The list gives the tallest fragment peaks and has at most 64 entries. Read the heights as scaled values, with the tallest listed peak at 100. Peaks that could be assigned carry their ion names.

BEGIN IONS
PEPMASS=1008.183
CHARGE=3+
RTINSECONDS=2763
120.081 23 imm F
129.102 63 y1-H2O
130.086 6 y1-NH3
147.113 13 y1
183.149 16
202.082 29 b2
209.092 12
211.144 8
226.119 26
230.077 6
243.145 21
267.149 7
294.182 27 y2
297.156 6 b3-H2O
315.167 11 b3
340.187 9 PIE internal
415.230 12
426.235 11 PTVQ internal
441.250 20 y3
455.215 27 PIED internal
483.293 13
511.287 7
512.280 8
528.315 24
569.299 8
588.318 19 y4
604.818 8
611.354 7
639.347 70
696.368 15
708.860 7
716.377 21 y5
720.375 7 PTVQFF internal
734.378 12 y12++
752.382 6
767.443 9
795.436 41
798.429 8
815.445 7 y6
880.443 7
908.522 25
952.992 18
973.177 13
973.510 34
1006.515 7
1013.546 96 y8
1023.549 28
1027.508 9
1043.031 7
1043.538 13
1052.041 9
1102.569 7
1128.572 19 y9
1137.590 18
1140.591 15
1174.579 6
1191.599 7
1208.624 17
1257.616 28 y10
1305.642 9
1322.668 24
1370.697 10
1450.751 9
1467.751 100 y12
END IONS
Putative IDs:
1) SNLMLQGVIDNANK[Carbamidomethyl]PIEDPTVQFFFK | 40%
2) SNLM[Carbamidomethyl]LQGVIDNANKPIEDPTVQFFFK | 20%
3) SNLMLQGVID[Carbamidomethyl]NANKPIEDPTVQFFFK | 15%
These differ only in where the modification sits.
Observed mass: 3021.527 Da

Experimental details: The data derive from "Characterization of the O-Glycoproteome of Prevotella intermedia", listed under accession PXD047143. The sample was taken from Prevotella intermedia ATCC 25611 = DSM 20706. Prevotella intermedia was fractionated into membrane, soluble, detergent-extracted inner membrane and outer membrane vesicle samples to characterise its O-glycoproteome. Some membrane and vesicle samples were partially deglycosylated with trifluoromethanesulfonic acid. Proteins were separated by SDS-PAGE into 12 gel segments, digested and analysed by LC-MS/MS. Sample conditions: strain: ATCC 25611. Protein cleavage by trypsin. Tandem mass spectra were obtained on Orbitrap Fusion Lumos.